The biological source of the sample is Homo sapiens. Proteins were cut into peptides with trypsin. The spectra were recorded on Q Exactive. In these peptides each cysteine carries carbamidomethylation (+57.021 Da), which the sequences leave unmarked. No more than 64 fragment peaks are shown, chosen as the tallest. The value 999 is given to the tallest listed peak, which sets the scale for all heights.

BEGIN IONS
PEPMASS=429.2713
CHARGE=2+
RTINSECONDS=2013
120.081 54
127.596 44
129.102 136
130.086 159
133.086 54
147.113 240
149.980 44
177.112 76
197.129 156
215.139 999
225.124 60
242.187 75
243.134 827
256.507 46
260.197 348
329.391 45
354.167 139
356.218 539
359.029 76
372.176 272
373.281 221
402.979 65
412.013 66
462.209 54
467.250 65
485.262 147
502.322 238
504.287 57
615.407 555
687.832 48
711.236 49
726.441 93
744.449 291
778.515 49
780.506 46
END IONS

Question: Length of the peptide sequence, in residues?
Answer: A total of 7 residues.

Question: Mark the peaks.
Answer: 129.102: y1-18 | 130.086: y1-17 | 147.113: y1 | 215.139: a2 | 225.124: b2-18 | 242.187: y2-18 | 243.134: b2 | 260.197: y2 | 354.167: internal EIE-18 | 356.218: b3 | 372.176: internal EIE | 373.281: y3 | 467.250: b4-18 | 485.262: b4 | 502.322: y4 | 615.407: y5 | 726.441: y6-18 | 744.449: y6

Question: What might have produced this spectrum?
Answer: LEIELLK (99%)

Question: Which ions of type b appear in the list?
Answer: b2, b3 and b4.

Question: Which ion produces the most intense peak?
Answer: m/z 215.139 is due to a2, that is, the first 2 residues (LE), charge 1+, minus CO.

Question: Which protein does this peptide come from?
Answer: Protein FAM107B (FAM107B, Q9H098), residues 80 to 86; number of other genes with the same peptide: 2.